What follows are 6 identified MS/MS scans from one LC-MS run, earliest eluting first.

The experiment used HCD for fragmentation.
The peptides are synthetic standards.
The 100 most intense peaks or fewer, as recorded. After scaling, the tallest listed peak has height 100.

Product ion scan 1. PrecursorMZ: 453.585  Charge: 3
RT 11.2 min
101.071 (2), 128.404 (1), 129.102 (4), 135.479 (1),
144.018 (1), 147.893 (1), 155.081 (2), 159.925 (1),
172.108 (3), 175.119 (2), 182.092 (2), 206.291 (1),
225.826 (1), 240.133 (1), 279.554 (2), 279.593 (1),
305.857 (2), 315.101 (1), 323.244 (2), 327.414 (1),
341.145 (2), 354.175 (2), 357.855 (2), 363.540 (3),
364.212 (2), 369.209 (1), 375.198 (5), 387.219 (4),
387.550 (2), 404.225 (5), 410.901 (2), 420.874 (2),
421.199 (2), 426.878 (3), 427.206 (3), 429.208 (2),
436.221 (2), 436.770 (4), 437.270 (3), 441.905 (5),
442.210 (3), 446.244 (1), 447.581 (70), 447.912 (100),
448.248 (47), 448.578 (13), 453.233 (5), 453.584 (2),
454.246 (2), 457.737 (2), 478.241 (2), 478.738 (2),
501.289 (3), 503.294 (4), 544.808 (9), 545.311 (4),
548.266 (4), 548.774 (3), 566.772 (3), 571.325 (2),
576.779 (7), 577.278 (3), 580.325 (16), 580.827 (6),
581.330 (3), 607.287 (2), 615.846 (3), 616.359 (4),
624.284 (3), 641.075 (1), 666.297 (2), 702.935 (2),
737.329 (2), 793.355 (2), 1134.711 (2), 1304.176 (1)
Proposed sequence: QAASEKQLKEAR
Confidence: high, 99%
Explained intensity: 72%
Matched peaks:
175.119  y1
375.198  y3
503.294  y4
436.770  y7^2
501.289  y8^2
544.808  y9^2
363.540  y9^3
580.325  y10^2
387.219  y10^3
615.846  y11^2
410.901  y11^3
364.212  y6-17^2
571.325  y10-18^2
182.092  b2-18
341.145  b4-17
101.071  a1
172.108  a2
447.581  precursor-18^3
447.912  precursor-17^3
453.584  precursor^3
387.550  y10^3 iso1
437.270  y7^2 iso1
448.248  precursor-17^3 iso1
545.311  y9^2 iso1
580.827  y10^2 iso1
581.330  y10^2 iso2

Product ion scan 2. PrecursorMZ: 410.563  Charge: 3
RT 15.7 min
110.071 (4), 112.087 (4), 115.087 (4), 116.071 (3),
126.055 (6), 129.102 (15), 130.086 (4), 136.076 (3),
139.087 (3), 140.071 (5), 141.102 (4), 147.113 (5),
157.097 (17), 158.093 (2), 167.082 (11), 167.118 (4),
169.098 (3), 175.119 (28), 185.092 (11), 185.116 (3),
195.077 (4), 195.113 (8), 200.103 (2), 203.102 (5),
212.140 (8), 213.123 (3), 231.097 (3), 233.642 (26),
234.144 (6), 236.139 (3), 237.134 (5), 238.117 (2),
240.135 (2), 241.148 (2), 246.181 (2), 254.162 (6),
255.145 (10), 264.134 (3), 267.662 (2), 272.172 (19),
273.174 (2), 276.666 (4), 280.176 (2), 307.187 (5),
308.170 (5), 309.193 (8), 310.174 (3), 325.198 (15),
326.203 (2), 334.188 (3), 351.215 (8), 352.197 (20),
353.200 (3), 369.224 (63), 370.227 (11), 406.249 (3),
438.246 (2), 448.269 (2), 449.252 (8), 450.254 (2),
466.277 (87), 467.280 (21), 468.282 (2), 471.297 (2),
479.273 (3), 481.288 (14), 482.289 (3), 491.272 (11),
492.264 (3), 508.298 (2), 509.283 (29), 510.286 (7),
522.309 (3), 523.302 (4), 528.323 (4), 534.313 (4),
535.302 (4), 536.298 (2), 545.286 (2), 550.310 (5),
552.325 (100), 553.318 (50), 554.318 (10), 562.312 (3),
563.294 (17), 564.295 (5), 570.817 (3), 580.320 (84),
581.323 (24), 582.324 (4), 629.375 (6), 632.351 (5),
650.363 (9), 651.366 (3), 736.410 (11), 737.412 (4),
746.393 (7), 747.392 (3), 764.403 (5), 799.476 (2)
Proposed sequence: APRPSAPSPPPR
Confidence: high, 99%
Explained intensity: 78%
Matched peaks:
175.119  y1
272.172  y2
369.224  y3
185.116  y3^2
466.277  y4
233.642  y4^2
650.363  y6
169.098  b2
325.198  b3
509.283  b5
255.145  b5^2
580.320  b6
764.403  b8
158.093  y1-17
254.162  y2-18
351.215  y3-18
352.197  y3-17
448.269  y4-18
449.252  y4-17
535.302  y5-18
632.351  y6-18
570.817  y11-18^2
307.187  b3-18
308.170  b3-17
491.272  b5-18
562.312  b6-18
563.294  b6-17
746.393  b8-18
141.102  a2
481.288  a5
552.325  a6
736.410  a8
157.097  internal-PS-28
167.082  internal-PS-18
167.118  internal-PP-28
185.092  internal-PS
195.113  internal-PP
438.246  internal-PRPS
112.087  Imm-R-17
234.144  y4^2 iso1
273.174  y2 iso1
326.203  b3 iso1
353.200  y3-17 iso1
370.227  y3 iso1
450.254  y4-17 iso1
467.280  y4 iso1
468.282  y4 iso2
482.289  a5 iso1
510.286  b5 iso1
564.295  b6-17 iso1
581.323  b6 iso1
582.324  b6 iso2
651.366  y6 iso1
737.412  a8 iso1
747.392  b8-18 iso1

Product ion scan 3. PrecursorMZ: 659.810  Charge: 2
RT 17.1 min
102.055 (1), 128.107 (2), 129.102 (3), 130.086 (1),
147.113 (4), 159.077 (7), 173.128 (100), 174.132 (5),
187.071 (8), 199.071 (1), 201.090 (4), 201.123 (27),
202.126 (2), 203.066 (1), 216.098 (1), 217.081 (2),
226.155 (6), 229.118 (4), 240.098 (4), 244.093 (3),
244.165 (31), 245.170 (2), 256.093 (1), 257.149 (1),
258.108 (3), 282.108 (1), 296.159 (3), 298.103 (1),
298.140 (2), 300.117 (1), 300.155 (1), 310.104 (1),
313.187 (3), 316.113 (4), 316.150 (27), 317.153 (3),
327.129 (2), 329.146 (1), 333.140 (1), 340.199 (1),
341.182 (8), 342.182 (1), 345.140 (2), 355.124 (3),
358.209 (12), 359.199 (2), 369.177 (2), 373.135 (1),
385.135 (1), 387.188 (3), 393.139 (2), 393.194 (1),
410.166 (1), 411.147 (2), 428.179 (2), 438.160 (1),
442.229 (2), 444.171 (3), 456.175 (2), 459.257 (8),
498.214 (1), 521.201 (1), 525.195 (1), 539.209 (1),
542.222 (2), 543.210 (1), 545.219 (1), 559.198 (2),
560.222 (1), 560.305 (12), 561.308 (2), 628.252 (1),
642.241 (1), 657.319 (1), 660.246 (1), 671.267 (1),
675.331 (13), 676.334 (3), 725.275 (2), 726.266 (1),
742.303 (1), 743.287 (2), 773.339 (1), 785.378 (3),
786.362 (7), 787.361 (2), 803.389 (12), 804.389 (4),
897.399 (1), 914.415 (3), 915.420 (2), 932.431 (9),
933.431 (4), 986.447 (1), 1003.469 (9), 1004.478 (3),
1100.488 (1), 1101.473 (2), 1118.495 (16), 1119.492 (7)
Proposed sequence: SLDAEQDTTNPK
Confidence: high, 99%
Explained intensity: 88%
Matched peaks:
147.113  y1
244.165  y2
358.209  y3
459.257  y4
560.305  y5
675.331  y6
803.389  y7
932.431  y8
1003.469  y9
1118.495  y10
201.123  b2
316.150  b3
387.188  b4
129.102  y1-18
130.086  y1-17
226.155  y2-18
340.199  y3-18
341.182  y3-17
442.229  y4-17
657.319  y6-18
785.378  y7-18
786.362  y7-17
393.194  y7-18^2
914.415  y8-18
986.447  y9-17
1100.488  y10-18
1101.473  y10-17
298.140  b3-18
369.177  b4-18
173.128  a2
159.077  internal-DA-28
187.071  internal-DA
199.071  internal-DT-18
216.098  internal-TN
217.081  internal-DT
229.118  internal-LD
240.098  internal-EQ-18
244.093  internal-QD
258.108  internal-EQ
298.103  internal-DAE-18
300.155  internal-LDA
316.113  internal-DAE
327.129  internal-QDT-18
329.146  internal-AEQ
345.140  internal-QDT
355.124  internal-EQD-18
373.135  internal-EQD
444.171  internal-DAEQ
102.055  Imm-E
174.132  a2 iso1
202.126  b2 iso1
245.170  y2 iso1
317.153  b3 iso1
342.182  y3-17 iso1
561.308  y5 iso1
676.334  y6 iso1
787.361  y7-17 iso1
804.389  y7 iso1
915.420  y8-18 iso1
933.431  y8 iso1
1004.478  y9 iso1
1119.492  y10 iso1

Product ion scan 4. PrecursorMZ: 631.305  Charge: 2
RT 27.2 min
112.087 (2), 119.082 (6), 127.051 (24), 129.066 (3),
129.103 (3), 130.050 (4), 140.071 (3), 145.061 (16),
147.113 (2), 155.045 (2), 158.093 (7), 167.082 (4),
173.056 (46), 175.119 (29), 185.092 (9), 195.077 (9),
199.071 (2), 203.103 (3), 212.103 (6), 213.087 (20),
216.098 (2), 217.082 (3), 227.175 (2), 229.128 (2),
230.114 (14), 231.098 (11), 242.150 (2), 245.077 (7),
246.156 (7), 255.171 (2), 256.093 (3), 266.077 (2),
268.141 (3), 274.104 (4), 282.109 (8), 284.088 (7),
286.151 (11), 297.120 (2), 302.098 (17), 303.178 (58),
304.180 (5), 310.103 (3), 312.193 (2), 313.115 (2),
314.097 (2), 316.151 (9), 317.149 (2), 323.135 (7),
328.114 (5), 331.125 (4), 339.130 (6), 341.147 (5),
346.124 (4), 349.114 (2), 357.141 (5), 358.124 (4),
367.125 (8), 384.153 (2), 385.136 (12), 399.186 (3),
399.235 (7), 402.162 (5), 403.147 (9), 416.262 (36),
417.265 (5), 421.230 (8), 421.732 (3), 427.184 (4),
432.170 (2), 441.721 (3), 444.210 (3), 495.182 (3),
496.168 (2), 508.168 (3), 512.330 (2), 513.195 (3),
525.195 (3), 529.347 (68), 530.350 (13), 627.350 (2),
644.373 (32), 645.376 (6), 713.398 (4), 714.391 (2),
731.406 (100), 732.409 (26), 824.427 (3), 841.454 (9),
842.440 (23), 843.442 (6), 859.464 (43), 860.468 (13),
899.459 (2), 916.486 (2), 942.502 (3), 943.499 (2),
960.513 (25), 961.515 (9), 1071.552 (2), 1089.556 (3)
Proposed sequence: GDETQSDLLGAR
Confidence: high, 99%
Explained intensity: 82%
Matched peaks:
175.119  y1
246.156  y2
303.178  y3
416.262  y4
529.347  y5
644.373  y6
731.406  y7
859.464  y8
960.513  y9
1089.556  y10
173.056  b2
302.098  b3
403.147  b4
158.093  y1-17
229.128  y2-17
286.151  y3-17
399.235  y4-17
627.350  y6-17
713.398  y7-18
841.454  y8-18
842.440  y8-17
421.230  y8-18^2
942.502  y9-18
1071.552  y10-18
155.045  b2-18
284.088  b3-18
385.136  b4-18
513.195  b5-18
145.061  a2
274.104  a3
129.066  internal-GA
203.103  internal-ET-28
212.103  internal-TQ-18
213.087  internal-ET-18
216.098  internal-QS
217.082  internal-DE-28
227.175  internal-LL
230.114  internal-TQ
231.098  internal-ET
242.150  internal-LGA
245.077  internal-DE
313.115  internal-QSD-18
316.151  internal-SDL
328.114  internal-DET-18
331.125  internal-QSD
346.124  internal-DET
432.170  internal-TQSD
444.210  internal-QSDL
112.087  Imm-R-17
304.180  y3 iso1
417.265  y4 iso1
421.732  y8-18^2 iso1
530.350  y5 iso1
645.376  y6 iso1
732.409  y7 iso1
843.442  y8-17 iso1
860.468  y8 iso1
943.499  y9-18 iso1
961.515  y9 iso1

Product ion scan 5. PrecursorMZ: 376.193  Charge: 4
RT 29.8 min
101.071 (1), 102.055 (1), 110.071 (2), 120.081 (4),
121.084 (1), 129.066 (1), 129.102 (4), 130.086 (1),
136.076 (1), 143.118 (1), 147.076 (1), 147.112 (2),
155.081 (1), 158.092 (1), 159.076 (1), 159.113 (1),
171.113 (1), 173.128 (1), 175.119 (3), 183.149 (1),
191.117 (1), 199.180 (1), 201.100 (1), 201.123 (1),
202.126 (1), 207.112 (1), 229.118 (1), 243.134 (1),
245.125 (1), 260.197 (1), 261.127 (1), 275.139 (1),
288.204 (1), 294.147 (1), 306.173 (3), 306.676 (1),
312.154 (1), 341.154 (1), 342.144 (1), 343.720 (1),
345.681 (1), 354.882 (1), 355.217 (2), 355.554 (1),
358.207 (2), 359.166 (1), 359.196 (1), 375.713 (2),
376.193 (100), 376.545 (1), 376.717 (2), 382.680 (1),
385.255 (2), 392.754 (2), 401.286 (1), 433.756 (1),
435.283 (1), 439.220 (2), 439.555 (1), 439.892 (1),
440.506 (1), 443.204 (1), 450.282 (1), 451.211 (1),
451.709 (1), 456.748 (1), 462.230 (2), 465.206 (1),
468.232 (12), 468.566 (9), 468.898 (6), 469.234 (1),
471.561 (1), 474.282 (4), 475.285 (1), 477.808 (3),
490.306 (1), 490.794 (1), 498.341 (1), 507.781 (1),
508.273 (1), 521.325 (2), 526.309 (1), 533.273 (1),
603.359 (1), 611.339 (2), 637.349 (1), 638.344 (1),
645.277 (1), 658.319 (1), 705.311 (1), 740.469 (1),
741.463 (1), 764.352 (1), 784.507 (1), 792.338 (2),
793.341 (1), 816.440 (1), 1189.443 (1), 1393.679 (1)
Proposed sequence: VSC(+57.02)RSPGFHWLR
Confidence: high, 99%
Explained intensity: 68%
Matched peaks:
175.119  y1
288.204  y2
474.282  y3
611.339  y4
306.173  y4^2
456.748  y7^2
658.319  y10^2
439.220  y10^3
468.232  y11^3
158.092  y1-17
159.113  a2
376.193  precursor^4
110.071  Imm-H
120.081  Imm-F
121.084  Imm-F iso1
306.676  y4^2 iso1
439.555  y10^3 iso1
439.892  y10^3 iso2
468.566  y11^3 iso1
468.898  y11^3 iso2
469.234  y11^3 iso3
475.285  y3 iso1

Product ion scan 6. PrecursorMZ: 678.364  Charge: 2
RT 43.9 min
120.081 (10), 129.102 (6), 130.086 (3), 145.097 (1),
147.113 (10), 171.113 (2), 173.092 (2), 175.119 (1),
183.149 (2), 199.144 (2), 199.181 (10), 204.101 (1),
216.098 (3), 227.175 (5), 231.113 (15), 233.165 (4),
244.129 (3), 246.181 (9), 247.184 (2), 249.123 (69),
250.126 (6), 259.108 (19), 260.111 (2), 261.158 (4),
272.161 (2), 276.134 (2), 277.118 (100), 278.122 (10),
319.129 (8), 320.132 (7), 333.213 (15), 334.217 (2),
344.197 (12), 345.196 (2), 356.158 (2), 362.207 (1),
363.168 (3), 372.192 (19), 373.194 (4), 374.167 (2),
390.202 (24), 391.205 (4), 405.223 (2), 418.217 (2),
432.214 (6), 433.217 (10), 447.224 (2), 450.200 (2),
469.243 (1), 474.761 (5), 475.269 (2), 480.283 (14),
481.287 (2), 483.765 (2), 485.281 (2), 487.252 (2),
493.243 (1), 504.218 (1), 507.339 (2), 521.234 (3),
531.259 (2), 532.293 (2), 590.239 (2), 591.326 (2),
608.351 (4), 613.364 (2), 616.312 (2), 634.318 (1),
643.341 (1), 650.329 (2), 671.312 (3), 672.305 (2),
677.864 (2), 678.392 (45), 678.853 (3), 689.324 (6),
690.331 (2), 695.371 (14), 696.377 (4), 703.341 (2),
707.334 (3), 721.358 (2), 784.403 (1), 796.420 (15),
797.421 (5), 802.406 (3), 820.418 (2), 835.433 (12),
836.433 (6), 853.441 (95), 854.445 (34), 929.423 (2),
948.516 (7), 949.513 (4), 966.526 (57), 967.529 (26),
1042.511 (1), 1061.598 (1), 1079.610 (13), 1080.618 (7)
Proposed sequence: EFILGTSQFSVK
Confidence: high, 99%
Explained intensity: 78%
Matched peaks:
147.113  y1
246.181  y2
333.213  y3
480.283  y4
695.371  y6
796.420  y7
853.441  y8
966.526  y9
483.765  y9^2
1079.610  y10
277.118  b2
390.202  b3
129.102  y1-18
130.086  y1-17
835.433  y8-18
418.217  y8-18^2
948.516  y9-18
474.761  y9-18^2
1061.598  y10-18
259.108  b2-18
372.192  b3-18
643.341  b6-18
249.123  a2
362.207  a3
171.113  internal-LG
199.181  internal-IL-28
216.098  internal-SQ
227.175  internal-IL
233.165  internal-FI-28
261.158  internal-FI
272.161  internal-LGT
276.134  internal-QF
363.168  internal-SQF
374.167  internal-GTSQ
450.200  internal-SQFS
120.081  Imm-F
247.184  y2 iso1
250.126  a2 iso1
260.111  b2-18 iso1
278.122  b2 iso1
334.217  y3 iso1
373.194  b3-18 iso1
391.205  b3 iso1
481.287  y4 iso1
696.377  y6 iso1
797.421  y7 iso1
836.433  y8-18 iso1
854.445  y8 iso1
949.513  y9-18 iso1
967.529  y9 iso1
1080.618  y10 iso1